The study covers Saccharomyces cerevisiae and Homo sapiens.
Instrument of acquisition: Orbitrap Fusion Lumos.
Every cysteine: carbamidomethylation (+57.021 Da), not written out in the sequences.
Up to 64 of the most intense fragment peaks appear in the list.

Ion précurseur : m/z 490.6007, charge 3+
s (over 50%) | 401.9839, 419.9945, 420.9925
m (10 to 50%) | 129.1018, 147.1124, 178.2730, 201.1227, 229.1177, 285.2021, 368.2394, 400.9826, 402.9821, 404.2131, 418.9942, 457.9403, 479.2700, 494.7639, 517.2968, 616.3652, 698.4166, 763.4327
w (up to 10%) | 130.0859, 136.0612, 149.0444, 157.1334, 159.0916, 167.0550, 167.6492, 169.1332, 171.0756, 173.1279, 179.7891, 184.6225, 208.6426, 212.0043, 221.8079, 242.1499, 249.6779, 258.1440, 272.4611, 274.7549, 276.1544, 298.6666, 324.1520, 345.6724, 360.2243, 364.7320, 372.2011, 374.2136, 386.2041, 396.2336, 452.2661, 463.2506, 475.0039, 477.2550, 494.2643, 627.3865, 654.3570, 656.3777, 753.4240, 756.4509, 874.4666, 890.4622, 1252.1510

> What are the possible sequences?
RKT[Phospho]LQFVIQEK
Certainty: 99%

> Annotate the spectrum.
147.1124 is y1 | 276.1544 is y2 | 404.2131 is y3 | 517.2968 is y4 | 616.3652 is y5 | 763.4327 is y6 | 285.2021 is b2 | 477.2550 is b7^2+ | 129.1018 is y1-18 | 130.0859 is y1-17 | 258.1440 is y2-18 | 386.2041 is y3-18 | 874.4666 is y7-17 | 368.2394 is b3-98 | 184.6225 is b3-98^2+ | 345.6724 is b5-17^2+ | 756.4509 is b6-98 | 457.9403 is p-98^3+ | 360.2243 is int(FVI)

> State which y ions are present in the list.
y1, y2, y3, y4, y5 and y6.